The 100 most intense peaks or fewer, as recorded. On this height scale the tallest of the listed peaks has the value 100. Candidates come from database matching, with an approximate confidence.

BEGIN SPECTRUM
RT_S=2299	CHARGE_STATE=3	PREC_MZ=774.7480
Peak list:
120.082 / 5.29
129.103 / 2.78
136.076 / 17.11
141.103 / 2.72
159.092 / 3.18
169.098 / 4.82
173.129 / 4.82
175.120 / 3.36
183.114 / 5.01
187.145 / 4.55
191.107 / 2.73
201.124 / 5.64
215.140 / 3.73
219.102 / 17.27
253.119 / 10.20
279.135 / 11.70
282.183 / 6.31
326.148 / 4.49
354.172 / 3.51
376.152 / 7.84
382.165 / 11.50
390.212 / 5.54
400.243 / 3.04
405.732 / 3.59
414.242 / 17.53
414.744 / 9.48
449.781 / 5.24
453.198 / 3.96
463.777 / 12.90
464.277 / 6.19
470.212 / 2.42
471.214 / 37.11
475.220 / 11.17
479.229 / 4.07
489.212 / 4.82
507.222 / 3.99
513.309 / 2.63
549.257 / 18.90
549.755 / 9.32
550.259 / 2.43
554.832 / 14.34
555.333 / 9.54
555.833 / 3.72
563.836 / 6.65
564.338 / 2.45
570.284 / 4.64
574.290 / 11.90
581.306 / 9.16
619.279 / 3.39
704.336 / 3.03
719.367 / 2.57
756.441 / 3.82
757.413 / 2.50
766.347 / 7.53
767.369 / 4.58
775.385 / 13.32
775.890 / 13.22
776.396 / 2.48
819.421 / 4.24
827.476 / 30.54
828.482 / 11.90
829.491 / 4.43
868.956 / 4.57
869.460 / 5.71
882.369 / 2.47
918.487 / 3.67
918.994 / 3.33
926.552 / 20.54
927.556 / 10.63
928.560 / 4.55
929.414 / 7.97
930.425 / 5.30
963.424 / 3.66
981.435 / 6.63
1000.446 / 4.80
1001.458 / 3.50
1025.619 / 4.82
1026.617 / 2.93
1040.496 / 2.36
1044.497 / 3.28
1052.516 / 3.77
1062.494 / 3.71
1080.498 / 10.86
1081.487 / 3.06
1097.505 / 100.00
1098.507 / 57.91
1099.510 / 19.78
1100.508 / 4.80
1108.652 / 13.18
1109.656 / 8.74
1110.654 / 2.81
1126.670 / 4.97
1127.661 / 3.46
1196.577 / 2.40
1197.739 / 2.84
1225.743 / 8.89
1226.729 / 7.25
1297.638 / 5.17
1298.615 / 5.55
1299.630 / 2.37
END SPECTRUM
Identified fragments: 175.12 (y1) | 390.21 (y3) | 253.12 (y4^2+) | 619.28 (y5) | 766.35 (y6) | 929.41 (y7) | 1000.45 (y8) | 1097.51 (y9) | 549.26 (y9^2+) | 1196.58 (y10) | 1297.64 (y11) | 756.44 (b7) | 827.48 (b8) | 414.24 (b8^2+) | 926.55 (b9) | 463.78 (b9^2+) | 1025.62 (b10) | 513.31 (b10^2+) | 1126.67 (b11) | 563.84 (b11^2+) | 1225.74 (b12) | 1080.50 (y9-17) | 405.73 (b8-17^2+) | 1108.65 (b11-18) | 554.83 (b11-18^2+) | 141.10 (internal-PA-28) | 169.10 (internal-PA) | 173.13 (internal-TV-28) | 183.11 (internal-TV-18) | 201.12 (internal-TV) | 479.23 (internal-PAYF) | 120.08 (imm. F) | 136.08 (imm. Y) | 414.74 (b8^2+ 13C) | 464.28 (b9^2+ 13C) | 549.76 (y9^2+ 13C) | 550.26 (y9^2+ 13C2) | 555.33 (b11-18^2+ 13C) | 555.83 (b11-18^2+ 13C2) | 564.34 (b11^2+ 13C) | 828.48 (b8 13C) | 829.49 (b8 13C2) | 927.56 (b9 13C) | 928.56 (b9 13C2) | 930.43 (y7 13C) | 1001.46 (y8 13C) | 1026.62 (b10 13C) | 1098.51 (y9 13C) | 1099.51 (y9 13C2) | 1100.51 (y9 13C3) | 1109.66 (b11-18 13C) | 1110.65 (b11-18 13C2)
First choice: (+42.01)-LGKTVTNAVVTVPAYFNDSQR
Assignment confidence: confident, 99%
Modifications: acetylation on the N-terminus | Calculated mass: 2321.2016 Da | Precursor mass error: +8.9 ppm | Intensity explained: 66% | Backbone bonds with an ion: 13 of 20 | Protein match: Heat shock cognate 71 kDa protein (HSPA8, P11142) | Location: 135-155 | Protein's organism: Homo sapiens | Precursor neutral mass: 2321.222 Da | Order not fixed by the main ion series: L1-N7, S19-Q20

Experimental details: The origin of the sample is Homo sapiens. Ions fragmented via HCD.